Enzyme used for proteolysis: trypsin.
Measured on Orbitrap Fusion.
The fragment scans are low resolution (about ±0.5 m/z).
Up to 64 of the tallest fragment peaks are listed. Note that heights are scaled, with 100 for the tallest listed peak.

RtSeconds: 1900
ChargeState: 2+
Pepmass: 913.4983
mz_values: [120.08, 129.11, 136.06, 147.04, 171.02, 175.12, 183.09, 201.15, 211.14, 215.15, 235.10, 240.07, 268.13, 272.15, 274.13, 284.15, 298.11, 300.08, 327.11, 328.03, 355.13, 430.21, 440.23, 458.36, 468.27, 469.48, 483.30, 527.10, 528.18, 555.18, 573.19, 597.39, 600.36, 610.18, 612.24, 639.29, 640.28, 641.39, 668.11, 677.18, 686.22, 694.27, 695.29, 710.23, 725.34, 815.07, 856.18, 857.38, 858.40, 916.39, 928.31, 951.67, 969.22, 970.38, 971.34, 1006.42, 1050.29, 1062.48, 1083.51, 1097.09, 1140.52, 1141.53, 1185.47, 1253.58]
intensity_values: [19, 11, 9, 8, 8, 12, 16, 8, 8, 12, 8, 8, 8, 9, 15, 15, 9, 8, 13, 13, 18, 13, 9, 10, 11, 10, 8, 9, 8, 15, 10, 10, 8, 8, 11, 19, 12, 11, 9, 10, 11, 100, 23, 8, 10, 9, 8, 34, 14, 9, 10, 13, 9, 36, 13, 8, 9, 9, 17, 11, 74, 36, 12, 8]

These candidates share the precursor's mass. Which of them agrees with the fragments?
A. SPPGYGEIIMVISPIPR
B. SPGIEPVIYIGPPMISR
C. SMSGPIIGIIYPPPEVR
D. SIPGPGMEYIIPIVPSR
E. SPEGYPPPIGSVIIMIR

Choice C, SMSGPIIGIIYPPPEVR. Matched ions (b and y): 2 for A, 2 for B, 13 for C, 7 for D and 1 for E.

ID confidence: 0.99
Ion assignments: 694.27 (y(6)); 1140.52 (y(10)); 1141.53 (y(10) isotope); 970.38 (y(8)); 857.38 (y(7)); 695.29 (y(6) isotope); 1083.51 (y(9)); 555.18 (b(6)-H2O); 274.13 (y(2)); 858.40 (y(7) isotope); 971.34 (y(8) isotope); 175.12 (y(1)); 686.22 (b(7)); 725.34 (b(8)-H2O); 573.19 (b(6)); 136.06 (imm Y); 1253.58 (y(11)); 483.30 (y(4)-NH3)